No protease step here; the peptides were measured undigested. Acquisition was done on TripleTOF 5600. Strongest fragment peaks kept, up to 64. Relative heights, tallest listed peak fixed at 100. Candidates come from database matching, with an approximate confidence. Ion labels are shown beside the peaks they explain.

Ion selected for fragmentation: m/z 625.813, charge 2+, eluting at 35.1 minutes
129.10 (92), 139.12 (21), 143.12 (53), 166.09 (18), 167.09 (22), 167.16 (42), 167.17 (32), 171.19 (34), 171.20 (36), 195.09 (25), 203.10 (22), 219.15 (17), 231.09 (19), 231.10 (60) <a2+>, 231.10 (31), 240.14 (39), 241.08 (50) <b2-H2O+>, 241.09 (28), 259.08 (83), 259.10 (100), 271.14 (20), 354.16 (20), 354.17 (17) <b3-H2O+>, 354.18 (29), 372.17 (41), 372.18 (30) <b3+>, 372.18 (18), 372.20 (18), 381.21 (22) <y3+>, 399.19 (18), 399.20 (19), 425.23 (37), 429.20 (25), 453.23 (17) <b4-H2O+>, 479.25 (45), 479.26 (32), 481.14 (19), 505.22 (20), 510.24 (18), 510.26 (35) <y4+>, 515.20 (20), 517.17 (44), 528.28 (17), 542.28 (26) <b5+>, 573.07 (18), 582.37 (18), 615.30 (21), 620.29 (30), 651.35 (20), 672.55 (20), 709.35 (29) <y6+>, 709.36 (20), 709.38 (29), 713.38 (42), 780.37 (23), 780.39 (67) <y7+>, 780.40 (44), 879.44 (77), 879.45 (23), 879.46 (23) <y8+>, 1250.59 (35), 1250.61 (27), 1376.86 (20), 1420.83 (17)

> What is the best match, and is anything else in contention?
1. EEIVAAQEKSF 99%

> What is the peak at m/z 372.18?
The annotation at m/z 372.18 is b3+, which stands for the first 3 residues (EEI), charge 1+.

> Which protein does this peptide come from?
Transformation/transcription domain-associated protein (TRRAP, Q9Y4A5), residues 1228 to 1238.